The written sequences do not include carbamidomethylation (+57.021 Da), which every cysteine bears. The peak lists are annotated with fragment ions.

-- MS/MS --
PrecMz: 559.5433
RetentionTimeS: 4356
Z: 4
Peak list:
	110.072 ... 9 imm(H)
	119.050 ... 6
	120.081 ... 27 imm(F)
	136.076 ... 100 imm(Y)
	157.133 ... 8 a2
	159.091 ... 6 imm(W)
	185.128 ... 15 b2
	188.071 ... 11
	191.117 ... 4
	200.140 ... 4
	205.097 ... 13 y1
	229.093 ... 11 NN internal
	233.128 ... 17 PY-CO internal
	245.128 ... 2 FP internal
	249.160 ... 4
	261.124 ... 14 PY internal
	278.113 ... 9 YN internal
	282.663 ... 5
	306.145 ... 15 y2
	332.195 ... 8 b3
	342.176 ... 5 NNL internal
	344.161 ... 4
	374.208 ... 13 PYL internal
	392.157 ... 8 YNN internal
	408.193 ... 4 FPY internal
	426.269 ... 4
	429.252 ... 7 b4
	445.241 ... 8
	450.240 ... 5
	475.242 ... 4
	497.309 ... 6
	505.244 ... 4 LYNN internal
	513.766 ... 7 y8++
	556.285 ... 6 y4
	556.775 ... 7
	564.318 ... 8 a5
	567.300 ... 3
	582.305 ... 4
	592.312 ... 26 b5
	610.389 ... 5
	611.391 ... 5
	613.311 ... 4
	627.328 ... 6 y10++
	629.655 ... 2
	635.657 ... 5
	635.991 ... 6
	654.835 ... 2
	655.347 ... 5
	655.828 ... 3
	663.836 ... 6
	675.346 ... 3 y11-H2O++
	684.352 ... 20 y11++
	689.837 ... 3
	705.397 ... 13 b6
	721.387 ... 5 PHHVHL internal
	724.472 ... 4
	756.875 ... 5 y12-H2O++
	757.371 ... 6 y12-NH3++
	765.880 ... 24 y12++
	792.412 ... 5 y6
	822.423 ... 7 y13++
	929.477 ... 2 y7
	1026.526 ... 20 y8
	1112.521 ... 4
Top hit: IAFPYLYNNLPHHVHLTW (confident, 99%)
Molecular formula: C110H151N27O24
Calculated monoisotopic mass: 2234.1425 Da
Mass error: +0.7 ppm
Organism: Homo sapiens

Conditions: The sample is from Homo sapiens. Sample conditions: strain: Jurkat; extract: K-GG peptide immunoprecipitation; method: SILAC triple labelling (light/medium/heavy), basic reversed-phase fractionation; fraction: basic reversed-phase fraction 3. Ion dissociation was performed by HCD.